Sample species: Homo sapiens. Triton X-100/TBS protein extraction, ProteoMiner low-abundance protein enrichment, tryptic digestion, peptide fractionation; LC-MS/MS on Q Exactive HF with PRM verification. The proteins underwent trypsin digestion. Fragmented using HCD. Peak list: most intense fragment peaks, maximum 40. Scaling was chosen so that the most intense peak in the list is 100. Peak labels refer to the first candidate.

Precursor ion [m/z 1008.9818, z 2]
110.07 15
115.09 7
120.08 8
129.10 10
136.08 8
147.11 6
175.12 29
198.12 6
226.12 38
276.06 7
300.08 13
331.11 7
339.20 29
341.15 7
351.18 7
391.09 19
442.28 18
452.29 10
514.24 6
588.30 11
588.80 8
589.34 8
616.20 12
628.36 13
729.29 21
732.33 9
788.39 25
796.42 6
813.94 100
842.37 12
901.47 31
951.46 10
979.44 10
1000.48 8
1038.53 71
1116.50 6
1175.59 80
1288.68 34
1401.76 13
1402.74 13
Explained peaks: 175.12 -> y1; 442.28 -> y4; 628.36 -> y5; 788.39 -> y6; 901.47 -> y7; 1038.53 -> y8; 1175.59 -> y9; 588.30 -> y9++; 1288.68 -> y10; 1401.76 -> y11; 813.94 -> y13++; 951.46 -> y15++; 276.06 -> b2; 391.09 -> b3; 616.20 -> b5; 729.29 -> b6; 842.37 -> b7; 979.44 -> b8; 1116.50 -> b9; 1000.48 -> p-NH3++; 198.12 -> int PQ-CO; 226.12 -> int PQ; 339.20 -> int PQL; 341.15 -> int DPQ; 452.29 -> int PQLL; 589.34 -> int PQLLH; 110.07 -> imm(H)
Possible peptides:
1. DC[Carbamidomethyl]DPQLLHHLC[Carbamidomethyl]WGPLR	0.99
Chemical formula: C88H133N27O24S2
Theoretical neutral mass: 2015.9458 Da
Intensity explained: 86%
Protein: Phosphatidylinositol 4-kinase alpha (PI4KA, P42356)
Residues: 1205-1220
Precursor neutral mass: 2015.949 Da
Order taken from the database: P4-Q5, G13-L15